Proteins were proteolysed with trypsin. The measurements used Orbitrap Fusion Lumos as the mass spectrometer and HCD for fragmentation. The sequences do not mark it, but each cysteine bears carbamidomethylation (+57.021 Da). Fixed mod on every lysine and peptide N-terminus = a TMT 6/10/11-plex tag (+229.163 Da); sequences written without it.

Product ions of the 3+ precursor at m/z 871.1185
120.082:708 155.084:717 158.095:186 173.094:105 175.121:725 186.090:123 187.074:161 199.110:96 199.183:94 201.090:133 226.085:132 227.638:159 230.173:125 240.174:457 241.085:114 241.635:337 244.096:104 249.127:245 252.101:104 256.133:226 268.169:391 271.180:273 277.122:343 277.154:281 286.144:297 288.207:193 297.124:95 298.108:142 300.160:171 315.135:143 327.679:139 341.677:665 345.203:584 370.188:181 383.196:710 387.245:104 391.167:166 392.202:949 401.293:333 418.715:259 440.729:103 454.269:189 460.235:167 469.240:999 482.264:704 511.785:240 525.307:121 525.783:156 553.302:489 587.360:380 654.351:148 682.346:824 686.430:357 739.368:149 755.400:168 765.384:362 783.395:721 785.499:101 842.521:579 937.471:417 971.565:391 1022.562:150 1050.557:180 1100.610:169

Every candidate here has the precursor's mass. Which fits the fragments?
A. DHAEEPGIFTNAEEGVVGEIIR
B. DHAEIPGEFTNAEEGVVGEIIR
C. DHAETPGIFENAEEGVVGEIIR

Candidate C. b and y ions matched in the spectrum: 16 for A, 16 for B and 23 for C.

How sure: secure, 99%
Ions assigned: imm. F = 120.082 | int. PG = 155.084 | y1-NH3 = 158.095 | int. AE-CO = 173.094 | y1 = 175.121 | int. NA = 186.090 | int. EG = 187.074 | int. TP = 199.110 | int. AE = 201.090 | int. EN-H2O = 226.085 | cleaved tag = 230.173 | b2^2+ = 241.635 | int. EN = 244.096 | int. FE-CO = 249.127 | int. TPG = 256.133 | int. PGI = 268.169 | y2-NH3 = 271.180 | int. FE = 277.122 | b3^2+ = 277.154 | int. EGV = 286.144 | y2 = 288.207 | int. ENA-H2O = 297.124 | int. GEI = 300.160 | int. ENA = 315.135 | b4^2+ = 341.677 | b1 = 345.203 | b5-H2O^2+ = 383.196 | int. FEN = 391.167 | b5^2+ = 392.202 | y3 = 401.293 | b6^2+ = 440.729 | a2 = 454.269 | b7-H2O^2+ = 460.235 | b7^2+ = 469.240 | b2 = 482.264 | a3 = 525.307 | b8^2+ = 525.783 | b3 = 553.302 | y5 = 587.360 | a4 = 654.351 | b4 = 682.346 | y6 = 686.430 | a5 = 755.400 | b5-H2O = 765.384 | b5 = 783.395 | y7 = 785.499 | y8 = 842.521 | b7 = 937.471 | y9 = 971.565 | a8 = 1022.562 | b8 = 1050.557 | y10 = 1100.610